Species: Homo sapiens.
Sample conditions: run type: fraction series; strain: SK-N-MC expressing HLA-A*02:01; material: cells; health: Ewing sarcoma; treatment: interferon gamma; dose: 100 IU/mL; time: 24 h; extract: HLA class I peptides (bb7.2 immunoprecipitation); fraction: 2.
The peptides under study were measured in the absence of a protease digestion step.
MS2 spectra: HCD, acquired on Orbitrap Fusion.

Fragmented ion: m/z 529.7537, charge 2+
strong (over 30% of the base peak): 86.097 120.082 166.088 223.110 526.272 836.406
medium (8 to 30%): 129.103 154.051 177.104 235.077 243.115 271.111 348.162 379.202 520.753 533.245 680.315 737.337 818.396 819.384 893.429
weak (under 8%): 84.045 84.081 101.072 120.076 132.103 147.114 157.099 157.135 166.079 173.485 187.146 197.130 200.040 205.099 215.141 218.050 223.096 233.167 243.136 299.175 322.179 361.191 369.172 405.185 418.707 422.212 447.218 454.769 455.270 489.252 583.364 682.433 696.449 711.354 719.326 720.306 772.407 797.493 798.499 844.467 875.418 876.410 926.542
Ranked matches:
1. SM(ox)IGQFGVGF | secure, 99%
Mods: oxidation on M2 | Calculated monoisotopic mass: 1057.4903 Da
Labelled peaks: immonium Q-NH3 at 84.045, immonium L/I at 86.097, immonium Q at 101.072, immonium F at 120.082, internal-GV-CO at 129.103, internal-GV at 157.099, y1 at 166.088, y2-H2O at 205.099, y2 at 223.110, b2 at 235.077, internal-IGQ at 299.175, y3 at 322.179, b3 at 348.162, y4-H2O at 361.191, y4 at 379.202, b4 at 405.185, prec-H2O 2+ at 520.753, y5 at 526.272, b5 at 533.245, b6 at 680.315, y7 at 711.354, b7-H2O at 719.326, b7-NH3 at 720.306, b7 at 737.337, b8-CH4SO at 772.407, b8-H2O at 818.396, b8-NH3 at 819.384, b8 at 836.406, b9-H2O at 875.418, b9-NH3 at 876.410, b9 at 893.429